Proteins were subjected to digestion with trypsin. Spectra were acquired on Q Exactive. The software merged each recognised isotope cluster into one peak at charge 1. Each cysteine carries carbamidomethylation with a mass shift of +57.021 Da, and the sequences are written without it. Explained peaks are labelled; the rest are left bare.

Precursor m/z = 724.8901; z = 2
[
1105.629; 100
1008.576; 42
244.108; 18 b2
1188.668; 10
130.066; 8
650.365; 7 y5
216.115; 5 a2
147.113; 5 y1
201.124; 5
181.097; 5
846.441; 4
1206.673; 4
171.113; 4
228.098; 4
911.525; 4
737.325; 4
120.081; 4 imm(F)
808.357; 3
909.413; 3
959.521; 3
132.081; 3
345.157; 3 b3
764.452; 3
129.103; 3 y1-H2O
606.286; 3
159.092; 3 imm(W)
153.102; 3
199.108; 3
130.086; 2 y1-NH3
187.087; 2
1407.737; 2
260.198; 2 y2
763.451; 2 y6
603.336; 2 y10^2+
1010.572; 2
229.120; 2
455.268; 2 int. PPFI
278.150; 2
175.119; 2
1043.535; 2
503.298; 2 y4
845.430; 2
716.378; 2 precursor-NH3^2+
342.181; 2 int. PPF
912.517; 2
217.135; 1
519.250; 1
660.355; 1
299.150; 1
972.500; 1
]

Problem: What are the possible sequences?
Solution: {"GWTPPFIFGWLK": "99%"}

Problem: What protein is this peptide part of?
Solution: START domain-containing protein (Tb10.70.4930, Q38BX2), residues 227 to 238.

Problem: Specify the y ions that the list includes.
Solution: y1, y2, y4, y5, y6 and y10.

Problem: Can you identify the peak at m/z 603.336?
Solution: What appears at m/z 603.336 is y10^2+, namely the last 10 residues (TPPFIFGWLK), charge 2+.

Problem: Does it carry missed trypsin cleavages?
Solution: No missed cleavages.